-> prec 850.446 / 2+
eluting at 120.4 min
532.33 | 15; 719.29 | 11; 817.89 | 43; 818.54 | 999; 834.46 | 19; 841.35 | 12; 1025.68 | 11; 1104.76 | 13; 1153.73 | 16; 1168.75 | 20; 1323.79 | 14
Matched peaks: b8 at 1168.75
Proposed peptide: [+229.1629]-M[+15.9949]AVQSGYWPLFR
How sure: 90%
Mods: a TMT 6/10/11-plex tag on the N-terminus and oxidation on M1
Monoisotopic mass: 1698.8755 Da
Cleavages seen: 1 of 11
Protein: Pyruvate:ferredoxin oxidoreductase (PAPYR_7937, A0ABQ8UEB4)
Protein positions: 1114-1125
Observed mass: 1698.877 Da
Order not fixed by the main ion series: M1-W8, P9-R12

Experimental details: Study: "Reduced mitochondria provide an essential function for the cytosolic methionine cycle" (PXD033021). The specimen is from Paratrimastix pyriformis. The peptides result from digestion with trypsin. Peptides were fragmented with CID and the spectra were recorded on Orbitrap Fusion. Fragment m/z values are accurate only to about 0.5.